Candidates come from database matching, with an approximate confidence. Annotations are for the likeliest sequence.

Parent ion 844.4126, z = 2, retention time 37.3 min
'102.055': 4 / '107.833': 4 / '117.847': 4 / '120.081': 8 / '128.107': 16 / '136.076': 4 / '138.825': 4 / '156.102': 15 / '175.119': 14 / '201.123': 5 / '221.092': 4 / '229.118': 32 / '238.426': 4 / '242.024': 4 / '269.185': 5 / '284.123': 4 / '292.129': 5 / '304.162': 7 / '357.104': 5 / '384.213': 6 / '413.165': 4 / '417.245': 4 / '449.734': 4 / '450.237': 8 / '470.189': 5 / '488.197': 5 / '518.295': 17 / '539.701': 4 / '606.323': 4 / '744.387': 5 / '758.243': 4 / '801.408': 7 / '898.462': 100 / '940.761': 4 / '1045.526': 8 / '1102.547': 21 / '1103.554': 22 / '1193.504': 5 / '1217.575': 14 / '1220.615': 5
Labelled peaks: 175.119 y1 +R, 304.162 y2 +E, 417.245 y3 +L, 518.295 y4 +T, 744.387 y6 +PE, 801.408 y7 +G, 898.462 y8 +P, 449.734 y8 2+, 1045.526 y9 +F, 1102.547 y10 +G, 201.123 int(ID-CO), 229.118 int(ID), 284.123 int(GPE), 102.055 immonium E, 120.081 immonium F, 1103.554 y10 13C
Putative peptide: [Carbamyl]-IIDSNGFPGPETLER
How sure: 90%
Modifications: carbamylation on the N-terminus
Explained intensity: 64%
Backbone bonds with an ion: 9 of 14
Stretches of unproven order: I1-N5, P10-E11

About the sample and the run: The sample under study is from Homo sapiens. For digestion, trypsin was used. Fragmentation method: HCD.